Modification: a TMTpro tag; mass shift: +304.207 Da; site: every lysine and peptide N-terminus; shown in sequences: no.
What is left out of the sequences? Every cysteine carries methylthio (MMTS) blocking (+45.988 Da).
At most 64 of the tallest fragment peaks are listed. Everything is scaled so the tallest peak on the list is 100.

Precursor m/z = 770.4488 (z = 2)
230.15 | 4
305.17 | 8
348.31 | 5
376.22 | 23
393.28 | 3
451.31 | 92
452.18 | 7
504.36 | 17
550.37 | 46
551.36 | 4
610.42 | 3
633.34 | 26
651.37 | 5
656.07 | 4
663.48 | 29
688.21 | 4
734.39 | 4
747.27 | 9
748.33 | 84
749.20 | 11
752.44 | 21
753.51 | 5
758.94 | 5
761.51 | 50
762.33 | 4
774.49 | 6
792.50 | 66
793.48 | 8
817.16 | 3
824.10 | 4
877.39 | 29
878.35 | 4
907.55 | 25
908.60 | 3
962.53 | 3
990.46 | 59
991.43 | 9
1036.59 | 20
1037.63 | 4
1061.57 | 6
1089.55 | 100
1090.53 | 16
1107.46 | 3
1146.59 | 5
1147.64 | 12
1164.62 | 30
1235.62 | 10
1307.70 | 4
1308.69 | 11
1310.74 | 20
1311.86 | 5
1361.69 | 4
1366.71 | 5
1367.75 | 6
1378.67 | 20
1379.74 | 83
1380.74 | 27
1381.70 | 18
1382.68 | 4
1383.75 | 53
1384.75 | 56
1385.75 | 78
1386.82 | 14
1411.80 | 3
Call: AQEDELVK (very strong)
Modifications: only the fixed ones | Theoretical neutral mass: 1538.8801 Da | Mass error: +1.9 ppm | Bond coverage: 7 of 7 | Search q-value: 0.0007
Peak annotations: y1 at 451.31, y2 at 550.37, y3 at 663.48, y4 at 792.50, y5 at 907.55, y6 at 1036.59, y7 at 1164.62, b1 at 376.22, b2 at 504.36, b3 at 633.34, b4 at 748.33, b5 at 877.39, b6 at 990.46, b7 at 1089.55, y4-H2O at 774.49, y7-H2O at 1146.59, y7-NH3 at 1147.64, a1 at 348.31, a6 at 962.53, a7 at 1061.57, p-H2O^2 at 761.51, y1 iso1 at 452.18, y2 iso1 at 551.36, b4 iso1 at 749.20, y4 iso1 at 793.48, b5 iso1 at 878.35, y5 iso1 at 908.60, b6 iso1 at 991.43, y6 iso1 at 1037.63, b7 iso1 at 1090.53

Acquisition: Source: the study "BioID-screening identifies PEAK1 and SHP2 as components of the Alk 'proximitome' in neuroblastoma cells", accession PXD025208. Source species: Homo sapiens. The study used BioID proximity labelling to identify proteins near the receptor tyrosine kinase ALK in neuroblastoma cells. Cells expressing inducible ALK-BirA* fusions were stimulated with ALKAL ligands with or without the ALK inhibitor lorlatinib. Biotinylated proteins were pulled down and quantified by TMT multiplexing. Enzyme: trypsin. Data were collected with CID fragmentation on Orbitrap Fusion Lumos. The fragment scans are low resolution (about ±0.5 m/z).